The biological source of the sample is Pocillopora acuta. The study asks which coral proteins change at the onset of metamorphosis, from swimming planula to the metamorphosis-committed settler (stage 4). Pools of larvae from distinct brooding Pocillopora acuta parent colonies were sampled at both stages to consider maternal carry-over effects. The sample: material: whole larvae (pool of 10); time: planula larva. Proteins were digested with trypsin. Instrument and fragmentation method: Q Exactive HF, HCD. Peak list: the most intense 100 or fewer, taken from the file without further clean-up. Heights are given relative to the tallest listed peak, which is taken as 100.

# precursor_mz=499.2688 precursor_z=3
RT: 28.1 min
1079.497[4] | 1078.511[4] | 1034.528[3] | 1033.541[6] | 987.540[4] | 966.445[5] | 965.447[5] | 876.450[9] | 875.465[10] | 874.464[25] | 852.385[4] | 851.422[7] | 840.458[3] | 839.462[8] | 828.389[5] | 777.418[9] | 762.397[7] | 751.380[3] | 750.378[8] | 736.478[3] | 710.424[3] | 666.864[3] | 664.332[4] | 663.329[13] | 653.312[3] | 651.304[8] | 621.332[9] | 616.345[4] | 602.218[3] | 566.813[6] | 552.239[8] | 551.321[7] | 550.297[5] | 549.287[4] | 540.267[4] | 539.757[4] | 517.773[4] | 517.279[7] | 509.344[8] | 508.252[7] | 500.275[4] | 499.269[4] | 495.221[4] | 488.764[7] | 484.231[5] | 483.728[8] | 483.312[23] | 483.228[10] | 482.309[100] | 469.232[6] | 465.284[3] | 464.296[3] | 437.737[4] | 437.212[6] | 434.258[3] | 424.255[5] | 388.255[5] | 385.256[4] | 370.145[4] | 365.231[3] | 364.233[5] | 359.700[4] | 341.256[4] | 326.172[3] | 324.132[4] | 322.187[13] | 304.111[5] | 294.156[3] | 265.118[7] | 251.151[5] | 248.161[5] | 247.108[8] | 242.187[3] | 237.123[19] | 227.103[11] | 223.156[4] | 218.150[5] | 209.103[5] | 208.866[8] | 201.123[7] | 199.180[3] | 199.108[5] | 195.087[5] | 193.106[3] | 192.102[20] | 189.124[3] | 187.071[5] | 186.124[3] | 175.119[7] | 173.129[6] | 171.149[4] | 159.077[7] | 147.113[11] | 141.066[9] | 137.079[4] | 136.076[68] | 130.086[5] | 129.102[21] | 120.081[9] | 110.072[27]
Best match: YTVVGHELDPPIR
Estimated probability: 0.99
Modifications: none
Monoisotopic mass: 1494.7831 Da
Error: +1.0 ppm
Share of listed intensity explained: 42%
Cleavages seen: 10 of 12
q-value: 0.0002
Stretches of unproven order: L8-D9, P11-I12
Annotation: H immonium (110.072) | Y immonium (136.076) | Y immonium isotope (137.079) | y_1 (175.119) | a_2 (237.123) | b_2-H2O (247.108) | b_2 (265.118) | internal VGH (294.156) | internal GHE (324.132) | internal LDP (326.172) | y_3 (385.256) | internal GHEL (437.212) | y_4-H2O (464.296) | y_4-NH3 (465.284) | y_4 (482.309) | y_4 isotope (483.312) | y_8^2+ (488.764) | internal HELD (495.221) | p^3+ (499.269) | y_9^2+ (517.279) | y_10^2+ (566.813) | y_11^2+ (616.345) | y_12^2+ (666.864) | y_6 (710.424) | y_7 (839.462) | y_9 (1033.541)